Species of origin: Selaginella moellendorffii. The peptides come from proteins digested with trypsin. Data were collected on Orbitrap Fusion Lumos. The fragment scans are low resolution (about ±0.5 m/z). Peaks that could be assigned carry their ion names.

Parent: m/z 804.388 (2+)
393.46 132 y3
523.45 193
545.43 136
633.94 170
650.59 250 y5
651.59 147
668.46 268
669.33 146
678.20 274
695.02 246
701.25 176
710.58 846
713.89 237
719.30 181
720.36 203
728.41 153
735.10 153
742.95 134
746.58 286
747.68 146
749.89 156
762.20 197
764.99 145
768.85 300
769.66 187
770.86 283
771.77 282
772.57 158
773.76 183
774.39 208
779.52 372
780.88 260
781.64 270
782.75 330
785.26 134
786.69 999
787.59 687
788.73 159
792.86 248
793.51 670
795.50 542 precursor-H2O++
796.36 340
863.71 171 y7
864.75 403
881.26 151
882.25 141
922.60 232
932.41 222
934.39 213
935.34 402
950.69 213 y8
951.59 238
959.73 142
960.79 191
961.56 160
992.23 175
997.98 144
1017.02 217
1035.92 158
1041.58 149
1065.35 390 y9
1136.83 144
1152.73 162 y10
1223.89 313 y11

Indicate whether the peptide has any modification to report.
No, there is none to report.

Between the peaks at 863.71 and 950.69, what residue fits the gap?
The residue mass of serine (S) is 87.03, which matches the gap of 86.98.

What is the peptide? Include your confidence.
AVDVASDSNVQEFAR
ID confidence: secure, 99%

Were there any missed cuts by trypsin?
It has none.

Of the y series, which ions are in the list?
y3, y5, y7, y8, y9, y10 and y11.

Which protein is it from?
Uncharacterized protein (SELMODRAFT_113925, D8SCR2), residues 62 to 76.

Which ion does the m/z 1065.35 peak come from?
The identity of the m/z 1065.35 peak is y9: the last 9 residues (DSNVQEFAR), charge 1+.